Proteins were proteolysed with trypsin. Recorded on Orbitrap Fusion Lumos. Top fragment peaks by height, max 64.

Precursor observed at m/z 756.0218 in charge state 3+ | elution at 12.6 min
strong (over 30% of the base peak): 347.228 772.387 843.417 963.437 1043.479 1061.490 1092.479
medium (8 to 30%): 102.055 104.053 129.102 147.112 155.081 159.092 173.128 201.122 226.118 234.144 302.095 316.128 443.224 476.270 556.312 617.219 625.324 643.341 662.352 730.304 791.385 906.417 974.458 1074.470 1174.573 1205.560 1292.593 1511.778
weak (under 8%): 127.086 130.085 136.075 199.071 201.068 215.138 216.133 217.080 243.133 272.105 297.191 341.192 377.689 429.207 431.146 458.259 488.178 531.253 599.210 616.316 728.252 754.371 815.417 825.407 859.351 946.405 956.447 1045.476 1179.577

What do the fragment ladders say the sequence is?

Neutral mass 2265.044 Da (precursor m/z 756.0218, 3+).

We read the y series from the C-terminus, starting from water plus a proton (19.018):
y1 147.112: +128.094 = K
y2 234.144: +87.032 = S
y3 347.228: +113.084 = L/I
y4 476.270: +129.042 = E
y5 662.352: +186.082 = W
y6 791.385: +129.033 = E
y7 906.417: +115.032 = D
y8 963.437: +57.020 = G
y9 1092.479: +129.042 = E
y10 1205.560: +113.081 = L/I
y11 1292.593: +87.033 = S
MH+ exceeds the last y ion by 973.46, corresponding to unidentified residues

b ladder, starting at 1.007 for a proton, read from the N-terminus:
b? 443.224: +442.217 = unidentified residues
b? 556.312: +113.088 = L/I
b? 643.341: +87.029 = S
b? 772.387: +129.046 = E
b? 843.417: +71.030 = A
b? 974.458: +131.041 = M
b? 1061.490: +87.032 = S
b? 1174.573: +113.083 = L/I

Partial sequence: {442.217}LSEAMSLEGDEWELSK. Leu and Ile weigh the same, so both are written L.

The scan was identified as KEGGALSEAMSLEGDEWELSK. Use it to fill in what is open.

The gap of 442.217 is KEGGA, calculated 442.218.
Total: 2265.047 Da calculated, 2265.044 Da from the precursor.

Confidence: firm
What each peak is: E immonium (102.055) | M immonium (104.053) | y1-H2O (129.102) | y1-NH3 (130.085) | y1 (147.112) | W immonium (159.092) | internal-LS-CO (173.128) | internal-SE-H2O (199.071) | internal-LS (201.122) | internal-LE-CO (215.138) | y2-H2O (216.133) | internal-SE (217.080) | y2 (234.144) | internal-LE (243.133) | internal-EGD (302.095) | internal-EW (316.128) | y3 (347.228) | b8-H2O++ (377.689) | b5 (443.224) | y4-H2O (458.259) | y4 (476.270) | internal-GDEW (488.178) | b11++ (531.253) | b6 (556.312) | b7-H2O (625.324) | b7 (643.341) | y5 (662.352) | b8-H2O (754.371) | b8 (772.387) | y6 (791.385) | a9 (815.417) | b9-H2O (825.407) | b9 (843.417) | y7 (906.417) | y8-NH3 (946.405) | b10-H2O (956.447) | y8 (963.437) | b10 (974.458) | b11-H2O (1043.479) | b11 (1061.490) | y9-H2O (1074.470) | y9 (1092.479) | b12 (1174.573) | y10 (1205.560) | y11 (1292.593)